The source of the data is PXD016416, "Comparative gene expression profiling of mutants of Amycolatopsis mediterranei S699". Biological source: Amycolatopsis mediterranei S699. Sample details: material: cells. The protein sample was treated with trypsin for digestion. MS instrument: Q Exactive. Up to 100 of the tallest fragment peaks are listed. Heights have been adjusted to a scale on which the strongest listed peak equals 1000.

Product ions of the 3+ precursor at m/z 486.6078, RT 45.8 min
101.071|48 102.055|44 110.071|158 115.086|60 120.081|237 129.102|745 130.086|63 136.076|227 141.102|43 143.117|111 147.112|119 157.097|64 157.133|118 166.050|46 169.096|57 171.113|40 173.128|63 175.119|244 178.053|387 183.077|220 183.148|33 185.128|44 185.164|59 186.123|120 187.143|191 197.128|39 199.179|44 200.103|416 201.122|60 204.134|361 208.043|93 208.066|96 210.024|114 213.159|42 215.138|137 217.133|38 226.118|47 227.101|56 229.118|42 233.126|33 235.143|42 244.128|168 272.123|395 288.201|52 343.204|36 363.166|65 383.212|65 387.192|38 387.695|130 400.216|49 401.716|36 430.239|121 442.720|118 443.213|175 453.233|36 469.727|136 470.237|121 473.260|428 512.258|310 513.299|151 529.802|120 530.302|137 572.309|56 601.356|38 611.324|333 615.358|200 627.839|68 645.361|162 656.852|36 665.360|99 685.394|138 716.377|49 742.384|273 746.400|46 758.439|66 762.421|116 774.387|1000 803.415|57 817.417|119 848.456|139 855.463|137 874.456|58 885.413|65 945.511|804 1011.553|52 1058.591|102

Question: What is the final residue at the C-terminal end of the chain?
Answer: K (lysine).

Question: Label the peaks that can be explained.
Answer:
y1+: 147.112
y2+: 204.134
y5+: 572.309
y6+: 685.394
y6++: 343.204
y7+: 848.456
y8+: 945.511
y8++: 473.260
y9+: 1058.591
y9++: 529.802
y12++: 665.360
b2+: 244.128
b4+: 400.216
b5+: 513.299
b11++: 627.839
y1-H2O+: 129.102
y1-NH3+: 130.086
y2-H2O+: 186.123
y12-NH3++: 656.852
b2-H2O+: 226.118
b2-NH3+: 227.101
internal DGV: 272.123
internal PYLRPD: 742.384
imm Y: 136.076
y9++ M+1: 530.302

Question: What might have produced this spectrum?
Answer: KDGVLPYLRPDGK - 0.99

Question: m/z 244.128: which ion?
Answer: m/z 244.128 is labelled b2+, which refers to the first 2 residues (KD), charge 1+.